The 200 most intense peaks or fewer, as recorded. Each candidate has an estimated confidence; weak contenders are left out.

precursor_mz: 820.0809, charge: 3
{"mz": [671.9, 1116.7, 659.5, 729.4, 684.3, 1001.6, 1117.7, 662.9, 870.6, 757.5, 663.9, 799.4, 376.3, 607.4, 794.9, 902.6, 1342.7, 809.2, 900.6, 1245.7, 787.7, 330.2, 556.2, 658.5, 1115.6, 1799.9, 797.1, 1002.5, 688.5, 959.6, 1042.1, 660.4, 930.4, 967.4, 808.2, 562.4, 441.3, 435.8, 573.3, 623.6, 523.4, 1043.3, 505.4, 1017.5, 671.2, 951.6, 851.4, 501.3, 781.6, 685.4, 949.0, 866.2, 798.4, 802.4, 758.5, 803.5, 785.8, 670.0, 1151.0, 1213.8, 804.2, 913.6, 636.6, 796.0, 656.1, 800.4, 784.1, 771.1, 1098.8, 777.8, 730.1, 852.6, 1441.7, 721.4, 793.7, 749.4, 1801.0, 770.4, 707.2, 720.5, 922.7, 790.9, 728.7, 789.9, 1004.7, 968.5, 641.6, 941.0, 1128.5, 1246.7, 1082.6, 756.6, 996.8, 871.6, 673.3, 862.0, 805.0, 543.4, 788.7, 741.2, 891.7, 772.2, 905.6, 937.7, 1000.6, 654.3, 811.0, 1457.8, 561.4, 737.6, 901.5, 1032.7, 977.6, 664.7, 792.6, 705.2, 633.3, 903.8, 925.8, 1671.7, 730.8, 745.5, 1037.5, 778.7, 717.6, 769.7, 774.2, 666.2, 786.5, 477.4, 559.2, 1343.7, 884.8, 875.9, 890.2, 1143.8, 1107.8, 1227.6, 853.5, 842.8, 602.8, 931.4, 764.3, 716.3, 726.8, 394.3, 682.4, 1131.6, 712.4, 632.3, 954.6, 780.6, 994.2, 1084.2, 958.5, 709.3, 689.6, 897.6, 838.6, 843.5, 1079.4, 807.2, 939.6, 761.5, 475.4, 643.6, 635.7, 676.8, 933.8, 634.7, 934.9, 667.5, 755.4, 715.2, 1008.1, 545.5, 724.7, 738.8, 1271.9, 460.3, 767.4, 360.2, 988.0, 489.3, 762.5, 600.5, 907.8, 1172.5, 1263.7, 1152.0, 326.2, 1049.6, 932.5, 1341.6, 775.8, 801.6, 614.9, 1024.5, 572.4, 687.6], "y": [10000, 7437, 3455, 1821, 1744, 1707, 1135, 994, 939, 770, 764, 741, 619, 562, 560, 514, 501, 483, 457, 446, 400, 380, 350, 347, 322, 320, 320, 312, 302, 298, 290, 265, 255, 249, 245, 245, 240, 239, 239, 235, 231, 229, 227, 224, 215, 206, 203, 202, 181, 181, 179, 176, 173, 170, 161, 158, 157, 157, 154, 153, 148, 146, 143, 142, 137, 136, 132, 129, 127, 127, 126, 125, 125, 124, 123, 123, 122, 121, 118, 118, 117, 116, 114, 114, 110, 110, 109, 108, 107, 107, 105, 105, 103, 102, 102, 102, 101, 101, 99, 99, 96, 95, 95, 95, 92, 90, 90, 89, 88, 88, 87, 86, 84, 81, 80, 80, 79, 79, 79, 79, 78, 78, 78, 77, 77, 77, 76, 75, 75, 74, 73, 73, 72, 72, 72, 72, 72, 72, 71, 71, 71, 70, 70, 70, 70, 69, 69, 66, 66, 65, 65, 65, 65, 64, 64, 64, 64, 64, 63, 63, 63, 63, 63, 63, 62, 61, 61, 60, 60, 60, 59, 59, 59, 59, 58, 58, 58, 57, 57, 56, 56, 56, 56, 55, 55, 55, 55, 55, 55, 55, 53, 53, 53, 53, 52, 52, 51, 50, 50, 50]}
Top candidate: [TMT6plex]-ELADVLMDPPMDDQPGEK[TMT6plex]
Reliability: firm, 99%
Modifications: a TMT 6/10/11-plex tag on the N-terminus and a TMT 6/10/11-plex tag on K18
Calculated monoisotopic mass: 2457.2173 Da
Precursor error: +1.4 ppm
Bond coverage: 12 of 17
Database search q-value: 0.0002
From protein: Rab GTPase-activating protein 1 (RABGAP1, Q9Y3P9)
Observed mass: 2457.221 Da
Order taken from the database: E1-D4, P10-M11, D13-Q14
Marked peaks:
376.3  y1
505.4  y2
562.4  y3
659.5  y4
902.6  y6
1017.5  y7
1245.7  y9
623.6  y9^2
1342.7  y10
671.9  y10^2
729.4  y11^2
794.9  y12^2
851.4  y13^2
658.5  b4
757.5  b5
870.6  b6
1001.6  b7
1116.7  b8
607.4  b9^2
1799.9  b14
900.6  b14^2
662.9  y10-18^2
660.4  y4 isotope
758.5  b5 isotope
871.6  b6 isotope
903.8  y6 isotope
1002.5  b7 isotope
1117.7  b8 isotope
1246.7  y9 isotope
1343.7  y10 isotope

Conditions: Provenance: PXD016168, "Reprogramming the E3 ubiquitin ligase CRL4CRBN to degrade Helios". The material is from Homo sapiens. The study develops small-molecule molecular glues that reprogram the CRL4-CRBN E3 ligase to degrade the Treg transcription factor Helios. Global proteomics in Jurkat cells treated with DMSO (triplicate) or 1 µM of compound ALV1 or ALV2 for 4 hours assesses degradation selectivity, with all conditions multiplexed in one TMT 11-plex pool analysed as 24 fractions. Sample conditions: run type: fraction series; strain: Jurkat; material: cells; health: T-cell acute lymphoblastic leukemia cell line; time: 4 hours; tmt channels: vehicle (DMSO) x3, ALV1 1 µM, ALV2 1 µM; fraction: 22. The peptides result from digestion with trypsin. Acquisition: CID on Orbitrap Fusion Lumos. Fragments were measured at unit resolution, so match them within 0.5 m/z.